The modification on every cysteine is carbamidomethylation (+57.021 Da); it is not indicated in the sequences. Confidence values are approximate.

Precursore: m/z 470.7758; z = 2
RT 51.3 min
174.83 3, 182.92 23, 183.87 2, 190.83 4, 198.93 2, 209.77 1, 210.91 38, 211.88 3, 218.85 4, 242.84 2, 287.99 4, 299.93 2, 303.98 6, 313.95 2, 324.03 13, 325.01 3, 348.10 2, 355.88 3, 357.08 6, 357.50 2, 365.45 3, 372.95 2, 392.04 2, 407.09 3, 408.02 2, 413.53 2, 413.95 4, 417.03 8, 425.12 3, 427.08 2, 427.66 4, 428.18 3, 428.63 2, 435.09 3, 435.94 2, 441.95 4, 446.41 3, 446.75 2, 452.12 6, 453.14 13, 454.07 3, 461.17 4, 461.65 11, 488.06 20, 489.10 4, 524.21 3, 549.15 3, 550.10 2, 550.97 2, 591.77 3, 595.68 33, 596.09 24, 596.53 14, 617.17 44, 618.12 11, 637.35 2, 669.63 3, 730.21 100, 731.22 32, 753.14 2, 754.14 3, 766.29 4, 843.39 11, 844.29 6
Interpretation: PLLEAIER
How sure: 0.80
Could also be: PLIEALER 0.05; PILEALER 0.05
The sequence fits with Ile and with Leu.
Neutral mass: 939.537 Da
Explained peaks (best match):
- y2, 303.98
- y3, 417.03
- y4, 488.06
- y5, 617.17
- y6, 730.21
- y7, 843.39
- b2, 210.91
- b3, 324.03
- b4, 453.14
- b5, 524.21
- b7, 766.29
- b4-H2O, 435.09
- a2, 182.92
- a4, 425.12
- precursor-H2O^2+, 461.65
- b4 M+1, 454.07
- y4 M+1, 489.10
- y5 M+1, 618.12
- y6 M+1, 731.22
- y7 M+1, 844.29

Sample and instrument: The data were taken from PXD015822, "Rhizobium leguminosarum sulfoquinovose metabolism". The sample was obtained from Rhizobium cf. leguminosarum. The sample: material: whole cell lysate; treatment: sulfoquinovose. The protease used was trypsin. The mass spectrometer used was LTQ Orbitrap Elite, with CID as the fragmentation method. Fragment tolerance: 0.5 m/z.